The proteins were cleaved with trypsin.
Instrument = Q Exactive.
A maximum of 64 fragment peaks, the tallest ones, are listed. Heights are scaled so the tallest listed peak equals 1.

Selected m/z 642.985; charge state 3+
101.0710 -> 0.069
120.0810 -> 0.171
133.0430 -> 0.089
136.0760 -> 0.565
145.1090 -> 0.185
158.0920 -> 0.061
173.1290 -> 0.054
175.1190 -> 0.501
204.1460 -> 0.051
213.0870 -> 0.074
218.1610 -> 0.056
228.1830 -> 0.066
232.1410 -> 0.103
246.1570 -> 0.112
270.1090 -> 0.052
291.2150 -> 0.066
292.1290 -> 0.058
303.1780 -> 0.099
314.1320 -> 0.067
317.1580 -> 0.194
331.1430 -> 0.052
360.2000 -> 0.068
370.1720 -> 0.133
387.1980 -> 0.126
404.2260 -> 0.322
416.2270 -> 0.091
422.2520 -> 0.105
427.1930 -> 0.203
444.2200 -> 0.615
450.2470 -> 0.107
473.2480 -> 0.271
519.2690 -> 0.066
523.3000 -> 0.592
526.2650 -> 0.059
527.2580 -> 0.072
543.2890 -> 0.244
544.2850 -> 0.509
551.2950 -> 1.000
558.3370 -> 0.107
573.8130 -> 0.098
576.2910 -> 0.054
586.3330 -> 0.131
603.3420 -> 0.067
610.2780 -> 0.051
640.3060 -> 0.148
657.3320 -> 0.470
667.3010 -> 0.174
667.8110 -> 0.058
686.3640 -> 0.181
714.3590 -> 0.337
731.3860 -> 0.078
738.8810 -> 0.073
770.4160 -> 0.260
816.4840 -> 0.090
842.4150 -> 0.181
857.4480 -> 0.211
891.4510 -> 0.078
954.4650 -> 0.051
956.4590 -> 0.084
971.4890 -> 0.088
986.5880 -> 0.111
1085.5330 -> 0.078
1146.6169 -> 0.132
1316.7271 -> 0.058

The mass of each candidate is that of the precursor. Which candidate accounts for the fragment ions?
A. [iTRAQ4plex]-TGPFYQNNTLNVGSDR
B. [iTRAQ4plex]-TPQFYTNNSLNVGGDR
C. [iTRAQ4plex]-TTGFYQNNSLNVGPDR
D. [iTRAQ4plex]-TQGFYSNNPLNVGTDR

Pick C, [iTRAQ4plex]-TTGFYQNNSLNVGPDR.

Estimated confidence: near certain
Interpreted peaks:
101.0710 → imm Q
120.0810 → imm F
136.0760 → imm Y
145.1090 → cleaved tag
158.0920 → y1-17
175.1190 → y1
213.0870 → int PD
218.1610 → a1
246.1570 → b1
270.1090 → int GPD
292.1290 → int YQ
370.1720 → y3-17
387.1980 → y3
404.2260 → b3
427.1930 → y4-17
444.2200 → y4
523.3000 → a4
526.2650 → y5-17
543.2890 → y5
551.2950 → b4
640.3060 → y6-17
657.3320 → y6
686.3640 → a5
714.3590 → b5
770.4160 → y7
842.4150 → b6
857.4480 → y8
954.4650 → y9-17
956.4590 → b7
971.4890 → y9
1085.5330 → y10